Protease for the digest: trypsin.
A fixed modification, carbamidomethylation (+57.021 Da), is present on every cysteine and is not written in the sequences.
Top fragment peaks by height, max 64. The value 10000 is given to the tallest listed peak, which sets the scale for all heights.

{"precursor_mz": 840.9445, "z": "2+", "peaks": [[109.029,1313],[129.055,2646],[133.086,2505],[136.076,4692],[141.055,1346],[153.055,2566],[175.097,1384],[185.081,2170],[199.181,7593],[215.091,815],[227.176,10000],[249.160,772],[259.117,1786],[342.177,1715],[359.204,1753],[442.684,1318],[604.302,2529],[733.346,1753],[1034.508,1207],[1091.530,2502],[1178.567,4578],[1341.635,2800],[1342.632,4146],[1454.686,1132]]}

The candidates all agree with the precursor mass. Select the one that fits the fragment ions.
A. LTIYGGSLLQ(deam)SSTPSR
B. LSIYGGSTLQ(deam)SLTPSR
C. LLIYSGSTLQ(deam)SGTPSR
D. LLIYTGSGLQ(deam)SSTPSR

(C)
Totals of matched b and y ions: 1 for A, 1 for B, 9 for C and 5 for D.

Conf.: 0.99
Fragment matches: {"y3+": 359.204, "y6+": 604.302, "y7+": 733.346, "y10+": 1034.508, "y11+": 1091.530, "y12+": 1178.567, "y13+": 1341.635, "y14+": 1454.686, "b2+": 227.176, "y3-NH3+": 342.177, "a2+": 199.181, "immonium Y": 136.076, "y13+ iso1": 1342.632}